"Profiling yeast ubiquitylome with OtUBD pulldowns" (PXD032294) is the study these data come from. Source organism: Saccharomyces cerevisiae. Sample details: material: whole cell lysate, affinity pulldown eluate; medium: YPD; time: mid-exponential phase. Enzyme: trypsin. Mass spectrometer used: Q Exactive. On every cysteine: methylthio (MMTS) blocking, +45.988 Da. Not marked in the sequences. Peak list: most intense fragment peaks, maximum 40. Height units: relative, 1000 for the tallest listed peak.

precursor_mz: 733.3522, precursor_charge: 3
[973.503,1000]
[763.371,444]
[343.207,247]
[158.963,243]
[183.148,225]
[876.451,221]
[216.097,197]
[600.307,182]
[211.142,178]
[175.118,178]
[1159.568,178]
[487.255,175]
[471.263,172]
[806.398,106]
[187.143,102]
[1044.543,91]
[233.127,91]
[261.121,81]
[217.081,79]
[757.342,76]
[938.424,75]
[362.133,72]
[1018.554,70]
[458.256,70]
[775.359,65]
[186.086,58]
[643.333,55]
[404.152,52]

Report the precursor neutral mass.
The calculation (m/z − 1.00728) × 3 returns 2197.035 Da.

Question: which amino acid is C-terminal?
Residue: arginine (R).

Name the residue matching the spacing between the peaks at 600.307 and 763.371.
The residue matching the gap of 163.064 is tyrosine (Y), residue mass 163.063.

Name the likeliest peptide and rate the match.
SQSNASSIYTDAPLYEQPAR [99%]

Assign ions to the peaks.
y1 = 175.118, y3 = 343.207, y4 = 471.263, y5 = 600.307, y6 = 763.371, y7 = 876.451, y8 = 973.503, y8²⁺ = 487.255, y9 = 1044.543, y10 = 1159.568, b2 = 216.097, b8 = 775.359, b9 = 938.424, b8-H2O = 757.342, internal-PL-CO = 183.148, internal-NA = 186.086, internal-PL = 211.142, internal-TD = 217.081

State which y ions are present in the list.
y1, y3, y4, y5, y6, y7, y8, y9 and y10.

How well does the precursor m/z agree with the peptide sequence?
Since the calculated m/z is 733.3502, the error works out to +2.7 ppm.

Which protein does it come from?
Protein JSN1 (JSN1, P47135), residues 273 to 292.

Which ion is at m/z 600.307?
The peak at m/z 600.307 is the ion y5, which here means the last 5 residues (EQPAR), charge 1+.